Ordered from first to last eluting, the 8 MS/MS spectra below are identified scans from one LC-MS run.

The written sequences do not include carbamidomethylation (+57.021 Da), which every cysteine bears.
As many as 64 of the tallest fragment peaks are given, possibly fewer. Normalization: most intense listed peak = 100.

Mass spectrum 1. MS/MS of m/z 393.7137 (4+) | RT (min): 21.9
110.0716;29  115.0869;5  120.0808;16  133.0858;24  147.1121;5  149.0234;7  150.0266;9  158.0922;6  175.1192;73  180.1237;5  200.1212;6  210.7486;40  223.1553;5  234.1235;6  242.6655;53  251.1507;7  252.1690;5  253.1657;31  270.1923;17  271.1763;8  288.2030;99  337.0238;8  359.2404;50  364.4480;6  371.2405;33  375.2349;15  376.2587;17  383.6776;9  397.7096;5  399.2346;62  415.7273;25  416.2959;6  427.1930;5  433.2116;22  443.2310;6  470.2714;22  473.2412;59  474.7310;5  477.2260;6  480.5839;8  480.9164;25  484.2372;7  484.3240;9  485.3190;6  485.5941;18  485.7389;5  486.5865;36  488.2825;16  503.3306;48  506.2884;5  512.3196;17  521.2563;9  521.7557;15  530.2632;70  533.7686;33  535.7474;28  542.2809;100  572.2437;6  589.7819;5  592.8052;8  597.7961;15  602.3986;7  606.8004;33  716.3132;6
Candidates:
  IRELNDRADEALR at M+1 | very high
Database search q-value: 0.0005
Neutral mass: 1570.826 Da (M+1 peak)
Peak identities: 158.0922 [y_1-NH3] | 175.1192 [y_1] | 180.1237 [y_3^2] | 200.1212 [b_3^2] | 253.1657 [b_2-NH3] | 270.1923 [b_2] | 271.1763 [y_2-NH3] | 288.2030 [y_2] | 359.2404 [y_3] | 371.2405 [a_3] | 399.2346 [b_3] | 415.7273 [y_7^2] | 470.2714 [y_4-H2O] | 473.2412 [y_8^2] | 484.3240 [a_4] | 486.5865 [y_12^3] | 488.2825 [y_4] | 512.3196 [b_4] | 521.2563 [y_9-H2O^2] | 521.7557 [y_9-H2O^2 isotope] | 530.2632 [y_9^2] | 533.7686 [b_9-NH3^2] | 542.2809 [b_9^2] | 597.7961 [b_10-H2O^2] | 606.8004 [b_10^2]

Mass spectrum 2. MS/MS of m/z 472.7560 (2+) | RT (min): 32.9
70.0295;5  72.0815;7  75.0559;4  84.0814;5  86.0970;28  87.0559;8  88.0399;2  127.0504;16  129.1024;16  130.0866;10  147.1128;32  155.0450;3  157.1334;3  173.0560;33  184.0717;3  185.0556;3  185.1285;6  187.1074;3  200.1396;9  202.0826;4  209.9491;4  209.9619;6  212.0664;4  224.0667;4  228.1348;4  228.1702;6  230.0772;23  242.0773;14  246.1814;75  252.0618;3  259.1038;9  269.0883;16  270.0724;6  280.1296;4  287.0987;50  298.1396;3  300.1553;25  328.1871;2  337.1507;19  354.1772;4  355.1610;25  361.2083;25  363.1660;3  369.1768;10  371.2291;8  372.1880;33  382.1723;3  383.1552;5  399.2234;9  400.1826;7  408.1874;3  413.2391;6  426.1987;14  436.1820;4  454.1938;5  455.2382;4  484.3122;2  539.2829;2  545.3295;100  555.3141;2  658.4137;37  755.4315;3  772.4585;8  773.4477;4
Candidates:
  GN[+0.9840]NIALDVK | high
Mass error: -0.0 ppm
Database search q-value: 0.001
Neutral mass: 943.497 Da
Peak identities: 72.0815 [imm(V)] | 84.0814 [imm(K-NH3)] | 86.0970 [imm(L/I)] | 87.0559 [imm(N)] | 88.0399 [imm(D)] | 129.1024 [y_1-H2O] | 130.0866 [y_1-NH3] | 147.1128 [y_1] | 155.0450 [b_2-H2O] | 157.1334 [int(IA-CO)] | 173.0560 [b_2] | 185.1285 [int(IA)] | 200.1396 [int(NI-CO)] | 202.0826 [int(N[+0.9840]N-CO)] | 228.1348 [int(NI)] | 228.1702 [y_2-H2O] | 230.0772 [int(N[+0.9840]N)] | 246.1814 [y_2] | 259.1038 [a_3] | 269.0883 [b_3-H2O] | 270.0724 [b_3-NH3] | 287.0987 [b_3] | 300.1553 [int(ALD)] | 328.1871 [int(LDV)] | 361.2083 [y_3] | 372.1880 [a_4] | 382.1723 [b_4-H2O] | 383.1552 [b_4-NH3] | 399.2234 [int(ALDV)] | 400.1826 [b_4] | 413.2391 [int(IALD)] | 454.1938 [b_5-NH3] | 545.3295 [y_5] | 658.4137 [y_6] | 755.4315 [y_7-NH3] | 772.4585 [y_7]

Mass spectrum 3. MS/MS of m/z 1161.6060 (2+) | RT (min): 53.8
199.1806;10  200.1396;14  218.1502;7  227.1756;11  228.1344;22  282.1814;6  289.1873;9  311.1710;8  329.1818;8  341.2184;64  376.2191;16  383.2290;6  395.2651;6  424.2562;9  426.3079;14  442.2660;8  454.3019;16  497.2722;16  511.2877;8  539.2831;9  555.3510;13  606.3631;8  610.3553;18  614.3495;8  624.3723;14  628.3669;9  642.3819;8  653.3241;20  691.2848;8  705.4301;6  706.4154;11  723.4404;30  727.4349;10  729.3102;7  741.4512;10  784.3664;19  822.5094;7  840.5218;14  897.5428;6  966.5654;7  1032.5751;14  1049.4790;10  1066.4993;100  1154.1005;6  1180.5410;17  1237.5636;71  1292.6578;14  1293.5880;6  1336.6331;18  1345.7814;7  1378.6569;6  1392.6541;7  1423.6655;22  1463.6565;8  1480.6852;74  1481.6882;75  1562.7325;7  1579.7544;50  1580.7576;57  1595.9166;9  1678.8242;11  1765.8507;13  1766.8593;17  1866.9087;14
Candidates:
  IINITSVVGSVGNPGQMNYSAAK at M+2 | very high
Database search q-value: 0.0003
Neutral mass: 2321.197 Da (M+2 peak)
Peak identities: 199.1806 [a_2] | 200.1396 [y_2-H2O] | 218.1502 [y_2] | 227.1756 [b_2] | 228.1344 [int(IN)] | 289.1873 [y_3] | 311.1710 [int(NIT-H2O)] | 329.1818 [int(NIT)] | 341.2184 [b_3] | 376.2191 [y_4] | 426.3079 [a_4] | 442.2660 [int(INIT)] | 454.3019 [b_4] | 539.2831 [y_5] | 555.3510 [b_5] | 624.3723 [b_6-H2O] | 642.3819 [b_6] | 653.3241 [y_6] | 691.2848 [int(PGQMNY)] | 723.4404 [b_7-H2O] | 741.4512 [b_7] | 784.3664 [y_7] | 822.5094 [b_8-H2O] | 840.5218 [b_8] | 897.5428 [b_9] | 966.5654 [b_10-H2O] | 1049.4790 [y_10-NH3] | 1066.4993 [y_10] | 1180.5410 [y_11] | 1237.5636 [y_12] | 1336.6331 [y_13] | 1423.6655 [y_14] | 1463.6565 [y_15-NH3] | 1480.6852 [y_15] | 1481.6882 [y_15 isotope] | 1562.7325 [y_16-NH3] | 1579.7544 [y_16] | 1580.7576 [y_16 isotope] | 1678.8242 [y_17] | 1765.8507 [y_18] | 1766.8593 [y_18 isotope] | 1866.9087 [y_19]

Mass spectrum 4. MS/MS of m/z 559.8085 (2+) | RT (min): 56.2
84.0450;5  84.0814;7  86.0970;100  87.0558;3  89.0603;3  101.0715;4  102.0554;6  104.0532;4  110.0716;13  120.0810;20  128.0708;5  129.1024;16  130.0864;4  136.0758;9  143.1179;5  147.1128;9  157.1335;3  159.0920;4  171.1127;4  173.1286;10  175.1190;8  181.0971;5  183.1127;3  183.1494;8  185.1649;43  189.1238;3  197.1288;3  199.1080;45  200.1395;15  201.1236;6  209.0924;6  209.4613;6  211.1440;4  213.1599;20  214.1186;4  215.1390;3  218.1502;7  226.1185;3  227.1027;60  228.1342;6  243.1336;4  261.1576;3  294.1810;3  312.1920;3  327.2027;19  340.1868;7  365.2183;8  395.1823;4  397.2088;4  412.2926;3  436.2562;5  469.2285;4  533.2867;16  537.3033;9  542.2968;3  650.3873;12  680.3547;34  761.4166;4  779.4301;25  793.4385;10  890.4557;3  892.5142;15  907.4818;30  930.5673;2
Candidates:
  [+26.0157]-EAIELTAFAK | high
Mass error: +0.5 ppm
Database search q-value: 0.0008
Neutral mass: 1117.602 Da
Peak identities: 84.0450 [imm(E-H2O)] | 84.0814 [imm(K-NH3)] | 86.0970 [imm(L/I)] | 102.0554 [imm(E)] | 120.0810 [imm(F)] | 128.0708 [a_1] | 129.1024 [y_1-H2O] | 130.0864 [y_1-NH3] | 147.1128 [y_1] | 197.1288 [int(LT-H2O)] | 199.1080 [a_2] | 200.1395 [y_2-H2O] | 201.1236 [y_2-NH3] | 209.0924 [b_2-H2O] | 215.1390 [int(LT)] | 218.1502 [y_2] | 227.1027 [b_2] | 243.1336 [int(IE)] | 312.1920 [a_3] | 340.1868 [b_3] | 365.2183 [y_3] | 436.2562 [y_4] | 469.2285 [b_4] | 537.3033 [y_5] | 650.3873 [y_6] | 761.4166 [y_7-H2O] | 779.4301 [y_7] | 892.5142 [y_8]

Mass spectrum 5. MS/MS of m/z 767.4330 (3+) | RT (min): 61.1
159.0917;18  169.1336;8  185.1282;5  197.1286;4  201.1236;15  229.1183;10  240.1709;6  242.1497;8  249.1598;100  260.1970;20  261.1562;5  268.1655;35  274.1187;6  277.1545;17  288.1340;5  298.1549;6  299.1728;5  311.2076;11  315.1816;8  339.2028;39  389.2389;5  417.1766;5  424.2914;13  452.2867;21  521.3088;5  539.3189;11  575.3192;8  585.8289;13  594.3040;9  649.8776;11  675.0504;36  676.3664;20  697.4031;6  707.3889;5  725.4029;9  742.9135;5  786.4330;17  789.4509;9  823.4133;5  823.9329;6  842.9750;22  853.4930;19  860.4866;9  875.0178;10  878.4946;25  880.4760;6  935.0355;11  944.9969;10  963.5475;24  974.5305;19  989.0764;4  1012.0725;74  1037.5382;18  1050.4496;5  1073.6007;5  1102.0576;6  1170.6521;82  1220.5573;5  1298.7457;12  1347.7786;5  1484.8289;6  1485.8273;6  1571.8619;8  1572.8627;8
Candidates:
  YIPGLALSWKPVNAITWEIK at M+1 | very high
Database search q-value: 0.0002
Neutral mass: 2299.277 Da (M+1 peak)
Peak identities: 159.0917 [imm(W)] | 169.1336 [int(PV-CO)] | 185.1282 [int(LA)] | 197.1286 [int(PV)] | 201.1236 [int(LS)] | 242.1497 [int(GLA)] | 249.1598 [a_2] | 260.1970 [y_2] | 268.1655 [int(IPG)] | 274.1187 [int(SW)] | 277.1545 [b_2] | 288.1340 [int(TW)] | 299.1728 [int(NAI)] | 315.1816 [int(WK)] | 339.2028 [int(PGLA)] | 389.2389 [y_3] | 417.1766 [int(TWE)] | 452.2867 [int(PGLAL)] | 539.3189 [int(PGLALS)] | 575.3192 [y_4] | 585.8289 [y_10^2] | 649.8776 [y_11^2] | 675.0504 [y_18^3] | 676.3664 [y_5] | 742.9135 [y_12^2] | 786.4330 [y_13^2] | 789.4509 [y_6] | 842.9750 [y_14^2] | 860.4866 [y_7] | 878.4946 [y_15^2] | 935.0355 [y_16^2] | 963.5475 [y_17^2] | 974.5305 [y_8] | 1012.0725 [y_18^2] | 1073.6007 [y_9] | 1170.6521 [y_10] | 1298.7457 [y_11] | 1484.8289 [y_12] | 1485.8273 [y_12 isotope] | 1571.8619 [y_13] | 1572.8627 [y_13 isotope]

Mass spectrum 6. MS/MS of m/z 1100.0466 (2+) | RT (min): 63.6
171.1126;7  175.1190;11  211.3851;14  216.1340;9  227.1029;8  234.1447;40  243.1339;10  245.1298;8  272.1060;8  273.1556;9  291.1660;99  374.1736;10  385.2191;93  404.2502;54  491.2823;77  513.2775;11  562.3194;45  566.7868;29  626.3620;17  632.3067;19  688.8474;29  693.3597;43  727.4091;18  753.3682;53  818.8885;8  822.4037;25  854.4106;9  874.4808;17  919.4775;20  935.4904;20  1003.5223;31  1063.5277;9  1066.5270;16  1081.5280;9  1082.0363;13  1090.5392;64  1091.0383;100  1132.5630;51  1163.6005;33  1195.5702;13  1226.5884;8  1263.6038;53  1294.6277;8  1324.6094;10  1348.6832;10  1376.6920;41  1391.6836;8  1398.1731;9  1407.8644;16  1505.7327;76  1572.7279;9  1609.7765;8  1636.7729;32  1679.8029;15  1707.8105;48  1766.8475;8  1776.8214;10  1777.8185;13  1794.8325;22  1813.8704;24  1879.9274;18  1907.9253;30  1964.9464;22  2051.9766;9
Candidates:
  RLDQITFEEMLEMASLGSK at M+1 | very high
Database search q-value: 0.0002
Neutral mass: 2198.079 Da (M+1 peak)
Peak identities: 171.1126 [int(LG)] | 216.1340 [y_2-H2O] | 234.1447 [y_2] | 243.1339 [int(LE)] | 245.1298 [int(ML)] | 273.1556 [y_3-H2O] | 291.1660 [y_3] | 374.1736 [int(EML)] | 385.2191 [b_3] | 404.2502 [y_4] | 491.2823 [y_5] | 513.2775 [b_4] | 562.3194 [y_6] | 566.7868 [b_9^2] | 626.3620 [b_5] | 632.3067 [b_10^2] | 688.8474 [b_11^2] | 693.3597 [y_7] | 727.4091 [b_6] | 753.3682 [b_12^2] | 818.8885 [b_13^2] | 822.4037 [y_8] | 854.4106 [b_14^2] | 874.4808 [b_7] | 935.4904 [y_9] | 1003.5223 [b_8] | 1066.5270 [y_10] | 1090.5392 [precursor-H2O^2] | 1091.0383 [precursor-NH3^2] | 1132.5630 [b_9] | 1195.5702 [y_11] | 1263.6038 [b_10] | 1324.6094 [y_12] | 1376.6920 [b_11] | 1505.7327 [b_12] | 1572.7279 [y_14] | 1636.7729 [b_13] | 1679.8029 [a_14] | 1707.8105 [b_14] | 1766.8475 [a_15] | 1776.8214 [b_15-H2O] | 1777.8185 [b_15-NH3] | 1794.8325 [b_15] | 1813.8704 [y_16] | 1879.9274 [a_16] | 1907.9253 [b_16] | 1964.9464 [b_17] | 2051.9766 [b_18]

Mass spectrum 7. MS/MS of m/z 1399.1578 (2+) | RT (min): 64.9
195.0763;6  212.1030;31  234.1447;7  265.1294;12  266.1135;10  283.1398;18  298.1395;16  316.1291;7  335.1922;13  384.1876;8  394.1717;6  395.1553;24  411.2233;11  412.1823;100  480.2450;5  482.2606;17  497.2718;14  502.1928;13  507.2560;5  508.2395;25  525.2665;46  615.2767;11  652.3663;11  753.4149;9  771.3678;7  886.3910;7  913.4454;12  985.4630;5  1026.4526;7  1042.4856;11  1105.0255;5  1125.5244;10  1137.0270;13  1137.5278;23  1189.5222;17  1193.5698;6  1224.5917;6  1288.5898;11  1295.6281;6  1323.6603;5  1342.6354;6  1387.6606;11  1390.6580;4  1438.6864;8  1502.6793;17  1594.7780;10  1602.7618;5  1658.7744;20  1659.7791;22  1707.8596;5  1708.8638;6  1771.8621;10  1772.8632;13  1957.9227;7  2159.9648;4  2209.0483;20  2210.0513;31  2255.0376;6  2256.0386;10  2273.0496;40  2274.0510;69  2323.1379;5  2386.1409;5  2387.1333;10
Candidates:
  NPAELPW[+31.9898]GELGVDVVM[+15.9949]ECTGLFTSK | high
Mass error: +0.9 ppm
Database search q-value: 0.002
Neutral mass: 2796.301 Da
Peak identities: 195.0763 [b_2-NH3] | 212.1030 [b_2] | 234.1447 [y_2] | 265.1294 [b_3-H2O] | 266.1135 [b_3-NH3] | 283.1398 [b_3] | 298.1395 [int(PAE)] | 316.1291 [int(PW[+31.9898])] | 335.1922 [y_3] | 384.1876 [a_4] | 394.1717 [b_4-H2O] | 395.1553 [b_4-NH3] | 411.2233 [int(PAEL)] | 412.1823 [b_4] | 482.2606 [y_4] | 497.2718 [a_5] | 502.1928 [int(PW[+31.9898]GE)] | 507.2560 [b_5-H2O] | 508.2395 [b_5-NH3] | 525.2665 [b_5] | 615.2767 [int(PW[+31.9898]GEL)] | 652.3663 [y_6] | 753.4149 [y_7] | 913.4454 [y_8] | 1026.4526 [b_9] | 1042.4856 [y_9] | 1105.0255 [y_20-CH4SO^2] | 1125.5244 [y_10-CH4SO] | 1137.0270 [y_20^2] | 1137.5278 [y_20^2 isotope] | 1189.5222 [y_10] | 1193.5698 [y_21^2] | 1224.5917 [y_11-CH4SO] | 1288.5898 [y_11] | 1295.6281 [b_12] | 1323.6603 [y_12-CH4SO] | 1387.6606 [y_12] | 1438.6864 [y_13-CH4SO] | 1502.6793 [y_13] | 1594.7780 [y_15-CH4SO] | 1658.7744 [y_15] | 1659.7791 [y_15 isotope] | 1707.8596 [y_16-CH4SO] | 1708.8638 [y_16-CH4SO isotope] | 1771.8621 [y_16] | 1772.8632 [y_16 isotope] | 1957.9227 [y_18] | 2209.0483 [y_20-CH4SO] | 2210.0513 [y_20-CH4SO isotope] | 2255.0376 [y_20-H2O] | 2256.0386 [y_20-NH3] | 2273.0496 [y_20] | 2274.0510 [y_20 isotope] | 2386.1409 [y_21] | 2387.1333 [y_21 isotope]

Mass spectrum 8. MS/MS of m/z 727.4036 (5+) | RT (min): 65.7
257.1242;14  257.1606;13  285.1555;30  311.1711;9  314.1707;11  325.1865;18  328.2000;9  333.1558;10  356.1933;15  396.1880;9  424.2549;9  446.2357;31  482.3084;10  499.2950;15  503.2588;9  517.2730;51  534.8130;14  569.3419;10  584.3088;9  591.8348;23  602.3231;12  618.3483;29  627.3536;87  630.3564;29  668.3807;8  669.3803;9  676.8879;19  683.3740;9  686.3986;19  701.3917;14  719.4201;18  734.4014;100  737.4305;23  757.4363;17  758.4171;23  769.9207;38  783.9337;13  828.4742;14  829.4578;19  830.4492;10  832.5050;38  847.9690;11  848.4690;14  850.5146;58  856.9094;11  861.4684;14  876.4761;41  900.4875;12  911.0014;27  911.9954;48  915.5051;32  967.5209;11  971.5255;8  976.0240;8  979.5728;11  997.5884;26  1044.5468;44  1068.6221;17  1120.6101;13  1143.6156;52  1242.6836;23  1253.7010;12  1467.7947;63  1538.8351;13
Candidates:
  EIGRLPALFANAVVDLQAGGVAPQVVESAAGFHVVK at M+3 | very high
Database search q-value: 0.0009
Neutral mass: 3631.982 Da (M+3 peak)
Peak identities: 257.1242 [int(ANA)] | 285.1555 [int(NAV)] | 314.1707 [int(VVD)] | 325.1865 [b_6-NH3^2] | 333.1558 [int(FAN)] | 356.1933 [int(ANAV)] | 424.2549 [int(PQVV)] | 482.3084 [y_4] | 499.2950 [b_9^2] | 534.8130 [b_10^2] | 569.3419 [b_5] | 591.8348 [b_11^2] | 618.3483 [b_12-H2O^2] | 627.3536 [b_12^2] | 668.3807 [b_13-NH3^2] | 676.8879 [b_13^2] | 686.3986 [y_6] | 719.4201 [b_7-H2O] | 734.4014 [y_14^2] | 737.4305 [b_7] | 757.4363 [y_7] | 769.9207 [y_15^2] | 783.9337 [b_15^2] | 828.4742 [y_8] | 832.5050 [b_8-H2O] | 847.9690 [y_17^2] | 848.4690 [y_17^2 isotope] | 850.5146 [b_8] | 876.4761 [y_18^2] | 911.9954 [y_19^2] | 915.5051 [y_9] | 976.0240 [y_20^2] | 979.5728 [b_9-H2O] | 997.5884 [b_9] | 1044.5468 [y_10] | 1068.6221 [b_10] | 1143.6156 [y_11] | 1242.6836 [y_12] | 1253.7010 [b_12] | 1467.7947 [y_14] | 1538.8351 [y_15]

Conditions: The origin of the sample is Cupriavidus necator H16. Recorded for this sample: strain: H16 (DSM 428); genome: GCA_000009285.2; material: whole cells; setting: chemostat steady state; medium: minimal medium, ammonium limitation (fructose carbon source); dilution rate: 0.20 per hour. Digestion was done with trypsin. Setup: Q Exactive HF, HCD.